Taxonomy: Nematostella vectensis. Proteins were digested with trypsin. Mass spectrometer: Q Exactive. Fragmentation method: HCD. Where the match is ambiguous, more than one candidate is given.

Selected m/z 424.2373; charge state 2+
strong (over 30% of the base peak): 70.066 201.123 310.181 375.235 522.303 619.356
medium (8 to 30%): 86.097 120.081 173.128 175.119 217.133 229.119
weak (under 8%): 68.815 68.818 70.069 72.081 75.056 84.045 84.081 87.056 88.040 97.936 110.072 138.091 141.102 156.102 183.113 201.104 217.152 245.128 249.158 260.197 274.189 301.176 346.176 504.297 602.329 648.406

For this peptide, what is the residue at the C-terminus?
Arginine [R].

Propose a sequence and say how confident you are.
DLPFTVR
Match confidence: very high, 99%

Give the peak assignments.
Imm-P (70.07), Imm-V (72.08), Imm-L/I (86.10), a1 (88.04), Imm-F (120.08), y1 (175.12), a2 (201.12), internal PF-CO (217.13), b2 (229.12), internal PF (245.13), y2 (274.19), y5-H2O(2+) (301.18), y5(2+) (310.18), internal PFT (346.18), y3 (375.24), y4-H2O (504.30), y4 (522.30), y5-NH3 (602.33), y5 (619.36)